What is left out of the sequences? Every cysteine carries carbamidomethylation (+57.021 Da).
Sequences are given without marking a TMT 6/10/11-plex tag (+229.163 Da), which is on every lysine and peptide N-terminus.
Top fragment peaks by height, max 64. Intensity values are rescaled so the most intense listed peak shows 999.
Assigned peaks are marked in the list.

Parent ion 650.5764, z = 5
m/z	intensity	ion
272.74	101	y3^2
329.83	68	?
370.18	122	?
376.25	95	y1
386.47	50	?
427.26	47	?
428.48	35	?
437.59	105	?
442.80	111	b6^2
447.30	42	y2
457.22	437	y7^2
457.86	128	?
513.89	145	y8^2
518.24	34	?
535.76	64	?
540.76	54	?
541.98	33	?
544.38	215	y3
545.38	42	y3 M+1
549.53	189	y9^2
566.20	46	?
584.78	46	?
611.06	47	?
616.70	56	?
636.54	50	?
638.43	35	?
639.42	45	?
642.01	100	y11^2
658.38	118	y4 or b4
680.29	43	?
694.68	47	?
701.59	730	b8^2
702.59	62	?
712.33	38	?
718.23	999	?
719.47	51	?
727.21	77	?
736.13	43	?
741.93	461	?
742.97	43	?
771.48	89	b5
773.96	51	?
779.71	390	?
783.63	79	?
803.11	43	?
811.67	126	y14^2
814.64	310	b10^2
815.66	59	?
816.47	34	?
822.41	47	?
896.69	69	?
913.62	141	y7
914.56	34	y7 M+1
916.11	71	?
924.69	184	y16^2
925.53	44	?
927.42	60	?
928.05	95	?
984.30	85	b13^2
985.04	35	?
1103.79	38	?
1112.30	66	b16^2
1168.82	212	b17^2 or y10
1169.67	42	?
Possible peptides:
  DTIVLLCKPEPELNAAIPSANPAK (very strong, 99%)
Modifications: only the fixed ones | Monoisotopic mass: 3247.8459 Da | Bond coverage: 11 of 23 | Source protein: Programmed cell death 6-interacting protein (PDCD6IP, Q8WUM4) | Taxon: Homo sapiens

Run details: The sample derives from Homo sapiens. Sample conditions: fraction: 17. Protein digestion was performed with trypsin. Instrument = Orbitrap Fusion Lumos; fragmentation = CID. MS2 resolution: low (0.5 m/z tolerance).